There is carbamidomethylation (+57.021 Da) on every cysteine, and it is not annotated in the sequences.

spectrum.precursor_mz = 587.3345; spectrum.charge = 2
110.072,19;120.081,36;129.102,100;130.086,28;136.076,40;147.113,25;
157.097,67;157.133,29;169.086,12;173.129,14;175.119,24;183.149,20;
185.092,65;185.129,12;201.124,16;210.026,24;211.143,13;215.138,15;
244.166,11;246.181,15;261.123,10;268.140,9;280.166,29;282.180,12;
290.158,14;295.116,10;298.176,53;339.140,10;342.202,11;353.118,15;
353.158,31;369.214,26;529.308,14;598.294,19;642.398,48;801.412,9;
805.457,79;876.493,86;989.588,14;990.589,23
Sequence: SPLAYIERPK (firm)
Calculated mass: 1172.6554 Da
Error: -0.8 ppm
Bond coverage: 7 of 9
Protein: Phycobiliprotein ApcE (apcE, P28035)
Neutral mass: 1172.654 Da
Termini: one end was not made by the enzyme
Stretches of unproven order: S1-P2, E7-R8
Labelled peaks:
110.072,19 unassigned;120.081,36 unassigned;129.102,100 y1-H2O;130.086,28 y1-NH3;136.076,40 imm Y;147.113,25 y1;
157.097,67 a2;157.133,29 internal LA-CO;169.086,12 unassigned;173.129,14 unassigned;175.119,24 unassigned;183.149,20 internal PL-CO;
185.092,65 b2;185.129,12 internal LA;201.124,16 unassigned;210.026,24 unassigned;211.143,13 internal PL;215.138,15 unassigned;
244.166,11 y2;246.181,15 unassigned;261.123,10 unassigned;268.140,9 unassigned;280.166,29 b3-H2O;282.180,12 internal PLA;
290.158,14 unassigned;295.116,10 unassigned;298.176,53 b3;339.140,10 unassigned;342.202,11 unassigned;353.118,15 unassigned;
353.158,31 unassigned;369.214,26 b4;529.308,14 y4;598.294,19 unassigned;642.398,48 y5;801.412,9 unassigned;
805.457,79 y6;876.493,86 y7;989.588,14 unassigned;990.589,23 unassigned

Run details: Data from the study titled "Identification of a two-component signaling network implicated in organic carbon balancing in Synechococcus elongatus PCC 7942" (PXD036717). The sample originates from Synechococcus elongatus PCC 7942 = FACHB-805. Experimental condition: strain: PCC 7942; material: cells; genotype: sucrose export strain (CscB-SPS); extract: streptavidin-enriched biotinylated proteins; comparison: ManS-APEX2 bait versus parent strain without fusion. Digestion was done with trypsin. Data were collected on Q Exactive. Note that fragments of known charge are reported as if singly charged.